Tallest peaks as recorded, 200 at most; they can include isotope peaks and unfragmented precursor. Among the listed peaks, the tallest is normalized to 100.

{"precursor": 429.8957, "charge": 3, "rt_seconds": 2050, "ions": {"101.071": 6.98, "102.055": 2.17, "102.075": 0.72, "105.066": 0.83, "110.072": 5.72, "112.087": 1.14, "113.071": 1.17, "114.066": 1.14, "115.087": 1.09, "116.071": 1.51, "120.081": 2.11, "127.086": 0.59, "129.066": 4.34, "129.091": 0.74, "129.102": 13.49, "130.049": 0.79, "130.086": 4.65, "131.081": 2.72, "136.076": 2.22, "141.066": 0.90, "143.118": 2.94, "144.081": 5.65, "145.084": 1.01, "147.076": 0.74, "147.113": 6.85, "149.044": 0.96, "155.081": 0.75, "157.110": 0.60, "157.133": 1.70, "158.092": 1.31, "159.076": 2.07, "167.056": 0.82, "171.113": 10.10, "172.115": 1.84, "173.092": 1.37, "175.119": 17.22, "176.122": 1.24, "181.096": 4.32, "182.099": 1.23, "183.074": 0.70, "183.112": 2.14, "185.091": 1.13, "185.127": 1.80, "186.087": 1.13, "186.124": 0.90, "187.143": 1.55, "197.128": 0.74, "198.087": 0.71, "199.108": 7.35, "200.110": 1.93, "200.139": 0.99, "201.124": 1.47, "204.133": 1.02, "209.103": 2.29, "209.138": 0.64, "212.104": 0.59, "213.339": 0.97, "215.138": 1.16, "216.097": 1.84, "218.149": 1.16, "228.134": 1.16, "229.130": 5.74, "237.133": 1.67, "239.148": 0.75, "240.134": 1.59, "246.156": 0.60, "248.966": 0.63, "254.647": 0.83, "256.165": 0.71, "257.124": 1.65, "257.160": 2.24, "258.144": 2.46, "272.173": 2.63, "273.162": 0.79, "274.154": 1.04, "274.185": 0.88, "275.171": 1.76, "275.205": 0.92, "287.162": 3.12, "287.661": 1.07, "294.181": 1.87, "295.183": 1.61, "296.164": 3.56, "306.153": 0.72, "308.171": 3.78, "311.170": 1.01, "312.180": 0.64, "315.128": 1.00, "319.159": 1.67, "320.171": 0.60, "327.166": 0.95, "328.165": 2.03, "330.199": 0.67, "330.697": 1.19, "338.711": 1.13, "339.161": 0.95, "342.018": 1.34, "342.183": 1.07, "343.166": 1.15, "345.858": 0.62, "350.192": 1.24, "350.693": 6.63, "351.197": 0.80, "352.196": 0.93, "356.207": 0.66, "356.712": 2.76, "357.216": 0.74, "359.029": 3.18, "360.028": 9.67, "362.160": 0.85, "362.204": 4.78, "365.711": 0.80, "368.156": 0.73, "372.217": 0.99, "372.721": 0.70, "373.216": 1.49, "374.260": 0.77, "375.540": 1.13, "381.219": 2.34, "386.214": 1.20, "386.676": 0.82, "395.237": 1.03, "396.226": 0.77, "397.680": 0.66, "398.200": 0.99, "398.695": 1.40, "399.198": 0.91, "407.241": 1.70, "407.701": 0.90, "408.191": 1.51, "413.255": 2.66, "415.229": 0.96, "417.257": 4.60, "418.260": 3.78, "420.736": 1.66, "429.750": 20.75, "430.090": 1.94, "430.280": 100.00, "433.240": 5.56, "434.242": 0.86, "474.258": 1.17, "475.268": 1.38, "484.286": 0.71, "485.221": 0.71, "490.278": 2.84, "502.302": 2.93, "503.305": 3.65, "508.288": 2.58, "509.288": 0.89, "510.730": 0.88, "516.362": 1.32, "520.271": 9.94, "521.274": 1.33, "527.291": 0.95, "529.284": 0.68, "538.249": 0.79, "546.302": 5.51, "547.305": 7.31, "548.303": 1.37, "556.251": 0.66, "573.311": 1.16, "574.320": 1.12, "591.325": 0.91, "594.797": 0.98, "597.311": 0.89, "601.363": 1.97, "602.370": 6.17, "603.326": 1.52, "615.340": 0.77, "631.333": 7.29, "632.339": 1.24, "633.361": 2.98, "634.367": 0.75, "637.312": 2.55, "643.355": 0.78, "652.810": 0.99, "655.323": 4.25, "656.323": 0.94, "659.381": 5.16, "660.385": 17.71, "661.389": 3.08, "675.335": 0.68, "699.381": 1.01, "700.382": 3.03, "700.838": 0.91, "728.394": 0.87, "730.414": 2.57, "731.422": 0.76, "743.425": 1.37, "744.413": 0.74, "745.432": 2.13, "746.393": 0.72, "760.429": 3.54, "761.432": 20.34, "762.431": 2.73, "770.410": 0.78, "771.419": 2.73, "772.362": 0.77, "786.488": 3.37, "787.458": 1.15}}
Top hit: VAHVTM(ox)LSASQK
Probability correct: 99%
Elemental formula: C54H94N16O18S | Precursor mass error: -0.0 ppm | Intensity explained: 20% | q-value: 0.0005 | Organism: Mus musculus | Measured neutral mass: 1286.665 Da | Order not shown by the fragments: V1-A2
Matched peaks:
101.071: Imm-Q
102.075: Imm-Q isotope
110.072: Imm-H
129.102: y1-H2O+
130.086: y1-NH3+
143.118: a2+
147.113: y1+
171.113: b2+
172.115: b2+ isotope
173.092: y3-NH3++
254.647: b5++
257.160: y2-H2O+
258.144: y2-NH3+
275.171: y2+
308.171: b3+
319.159: b6-H2O++
328.165: b6++
362.204: y3+
407.241: b4+
415.229: y4-H2O+
433.240: y4+
434.242: y4+ isotope
485.221: int HVTM(ox)
490.278: b5-H2O+
508.288: b5+
509.288: b5+ isotope
520.271: y5+
521.274: y5+ isotope
591.325: b6-CH4SO+
615.340: y6-H2O+
633.361: y6+
634.367: y6+ isotope
637.312: b6-H2O+
655.323: b6+
656.323: b6+ isotope

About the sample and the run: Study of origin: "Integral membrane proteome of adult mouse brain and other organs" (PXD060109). organism=Mus musculus. Sample details: genotype: wild type; material: heart; extract: integral membrane fraction (carbonate-extracted); time: adult. The enzyme used for digestion was trypsin.